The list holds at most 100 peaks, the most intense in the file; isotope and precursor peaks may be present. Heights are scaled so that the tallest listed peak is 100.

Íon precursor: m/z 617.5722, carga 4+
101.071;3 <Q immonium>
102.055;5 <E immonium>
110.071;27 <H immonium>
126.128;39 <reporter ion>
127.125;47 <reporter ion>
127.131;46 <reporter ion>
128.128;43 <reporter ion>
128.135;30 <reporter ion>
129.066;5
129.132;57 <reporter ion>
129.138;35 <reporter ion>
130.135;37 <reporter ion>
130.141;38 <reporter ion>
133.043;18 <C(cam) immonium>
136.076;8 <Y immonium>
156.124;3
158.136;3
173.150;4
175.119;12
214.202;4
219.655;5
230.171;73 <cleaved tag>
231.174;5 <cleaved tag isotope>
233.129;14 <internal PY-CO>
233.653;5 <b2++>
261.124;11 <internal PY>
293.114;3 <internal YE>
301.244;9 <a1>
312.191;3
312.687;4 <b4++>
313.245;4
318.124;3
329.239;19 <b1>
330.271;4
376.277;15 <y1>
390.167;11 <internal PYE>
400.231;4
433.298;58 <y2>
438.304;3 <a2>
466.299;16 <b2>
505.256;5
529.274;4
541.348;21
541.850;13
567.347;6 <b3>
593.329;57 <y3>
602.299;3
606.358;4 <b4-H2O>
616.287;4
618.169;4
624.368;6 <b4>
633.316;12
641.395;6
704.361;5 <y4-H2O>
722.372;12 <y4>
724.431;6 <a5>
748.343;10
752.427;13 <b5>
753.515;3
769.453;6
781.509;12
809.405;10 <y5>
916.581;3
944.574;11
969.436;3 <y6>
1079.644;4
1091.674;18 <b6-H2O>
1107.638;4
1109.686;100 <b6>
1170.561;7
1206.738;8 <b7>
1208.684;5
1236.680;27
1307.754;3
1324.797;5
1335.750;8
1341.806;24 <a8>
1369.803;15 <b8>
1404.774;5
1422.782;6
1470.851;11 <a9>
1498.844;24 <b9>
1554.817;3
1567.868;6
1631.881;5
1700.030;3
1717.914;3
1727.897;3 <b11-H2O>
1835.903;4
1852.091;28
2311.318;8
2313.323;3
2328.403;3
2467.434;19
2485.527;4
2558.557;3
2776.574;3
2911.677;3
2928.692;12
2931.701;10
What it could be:
#1 [+229.1629]-VHTGQK[+229.1629]PYEC[+57.0215]SEC[+57.0215]GK[+229.1629]: 99%
Mods: a TMT 6/10/11-plex tag on the N-terminus, a TMT 6/10/11-plex tag on K6, carbamidomethylation on C10, carbamidomethylation on C13 and a TMT 6/10/11-plex tag on K15; Theoretical neutral mass: 2466.2604 Da; Precursor mass error: -0.3 ppm; Explained intensity: 73%; Bond coverage: 14 of 14; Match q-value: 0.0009; Source protein: Zinc finger protein 552 (ZNF552, Q9H707); Location: 345-359; Organism: Homo sapiens

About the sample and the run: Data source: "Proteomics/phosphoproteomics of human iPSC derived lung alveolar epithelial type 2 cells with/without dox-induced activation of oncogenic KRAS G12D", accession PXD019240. The biological source of the sample is Homo sapiens. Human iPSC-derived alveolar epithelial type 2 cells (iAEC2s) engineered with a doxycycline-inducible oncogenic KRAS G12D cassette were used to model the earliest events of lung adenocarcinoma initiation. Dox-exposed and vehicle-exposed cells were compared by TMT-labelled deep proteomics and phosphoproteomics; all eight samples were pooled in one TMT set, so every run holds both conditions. The enzyme used for digestion was trypsin. The experiment used Q Exactive HF-X as its mass spectrometer. The peak lists were processed by MaxQuant, which moves fragments of known charge to their 1+ m/z.